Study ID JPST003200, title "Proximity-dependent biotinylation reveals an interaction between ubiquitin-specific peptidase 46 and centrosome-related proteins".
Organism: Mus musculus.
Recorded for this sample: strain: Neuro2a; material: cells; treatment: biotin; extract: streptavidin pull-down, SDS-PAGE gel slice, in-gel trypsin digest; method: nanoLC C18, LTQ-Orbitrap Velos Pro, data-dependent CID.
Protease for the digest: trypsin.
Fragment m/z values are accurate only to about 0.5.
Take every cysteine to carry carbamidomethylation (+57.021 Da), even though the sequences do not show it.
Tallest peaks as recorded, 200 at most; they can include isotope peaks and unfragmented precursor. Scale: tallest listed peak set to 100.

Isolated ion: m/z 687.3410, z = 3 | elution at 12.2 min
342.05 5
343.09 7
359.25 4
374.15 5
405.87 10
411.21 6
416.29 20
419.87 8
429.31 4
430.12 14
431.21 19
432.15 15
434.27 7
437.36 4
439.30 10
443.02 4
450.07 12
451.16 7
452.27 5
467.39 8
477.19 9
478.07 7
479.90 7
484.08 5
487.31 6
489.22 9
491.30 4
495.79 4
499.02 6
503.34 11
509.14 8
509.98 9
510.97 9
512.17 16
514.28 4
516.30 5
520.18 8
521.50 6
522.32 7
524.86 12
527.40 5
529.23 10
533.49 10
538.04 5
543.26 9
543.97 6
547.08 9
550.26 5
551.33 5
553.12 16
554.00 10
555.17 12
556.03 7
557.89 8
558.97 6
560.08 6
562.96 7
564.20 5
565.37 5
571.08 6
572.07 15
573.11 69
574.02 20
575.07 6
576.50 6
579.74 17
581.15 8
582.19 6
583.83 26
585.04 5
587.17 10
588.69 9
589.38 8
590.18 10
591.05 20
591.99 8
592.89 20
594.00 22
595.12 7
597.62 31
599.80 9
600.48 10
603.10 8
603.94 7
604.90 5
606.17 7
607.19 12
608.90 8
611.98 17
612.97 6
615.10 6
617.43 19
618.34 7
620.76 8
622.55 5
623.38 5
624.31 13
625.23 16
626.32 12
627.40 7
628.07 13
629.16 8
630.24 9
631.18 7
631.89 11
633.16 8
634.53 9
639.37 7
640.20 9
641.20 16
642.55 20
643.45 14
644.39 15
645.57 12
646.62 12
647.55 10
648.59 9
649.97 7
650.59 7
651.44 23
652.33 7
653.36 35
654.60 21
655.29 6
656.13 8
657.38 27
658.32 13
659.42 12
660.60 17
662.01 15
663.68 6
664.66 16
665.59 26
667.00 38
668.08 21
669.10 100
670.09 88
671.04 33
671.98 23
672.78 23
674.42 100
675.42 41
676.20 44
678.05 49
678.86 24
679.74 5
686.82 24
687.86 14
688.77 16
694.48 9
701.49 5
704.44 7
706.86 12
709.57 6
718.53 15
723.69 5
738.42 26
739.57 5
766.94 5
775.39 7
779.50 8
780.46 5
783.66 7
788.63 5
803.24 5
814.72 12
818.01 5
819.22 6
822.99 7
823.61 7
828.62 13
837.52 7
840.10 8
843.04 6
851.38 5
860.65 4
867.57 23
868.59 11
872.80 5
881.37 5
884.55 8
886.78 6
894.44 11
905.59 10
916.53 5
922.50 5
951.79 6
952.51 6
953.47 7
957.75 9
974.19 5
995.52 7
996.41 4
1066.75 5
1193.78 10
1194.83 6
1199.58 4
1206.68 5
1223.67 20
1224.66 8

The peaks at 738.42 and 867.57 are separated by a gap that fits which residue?
The interval measures 129.15 and matches glutamate (E), residue mass 129.04.

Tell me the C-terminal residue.
R = arginine.

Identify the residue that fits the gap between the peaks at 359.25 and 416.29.
The difference is 57.04, which corresponds to glycine (G), residue mass 57.02.

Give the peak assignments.
y(3) 359.25 | y(4) 416.29 | y(5) 503.34 | y(6) 617.43 | y(7) 674.42 | y(8) 837.52 | y(9) 894.44 | y(11) 2+ 533.49 | y(12) 2+ 597.62 | y(13) 2+ 662.01 | y(14) 2+ 718.53 | b(7) 738.42 | b(8) 867.57 | b(11) 2+ 583.83 | b(12) 1223.67 | b(15) 2+ 779.50 | y(6) iso1 618.34 | y(7) iso1 675.42 | b(7) iso1 739.57 | b(8) iso1 868.59 | b(12) iso1 1224.66

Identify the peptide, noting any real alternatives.
APITELLEQNGGYGNSGPSR (0.99)

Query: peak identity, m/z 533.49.
The annotation at m/z 533.49 is y(11) 2+, which stands for the last 11 residues (NGGYGNSGPSR), charge 2+.

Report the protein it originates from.
Cyclin-G-associated kinase (Gak, Q99KY4), residues 326 to 345.

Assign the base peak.
For m/z 674.42, the assignment is y(7): the last 7 residues (GNSGPSR), charge 1+.

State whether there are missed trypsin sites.
The peptide contains none.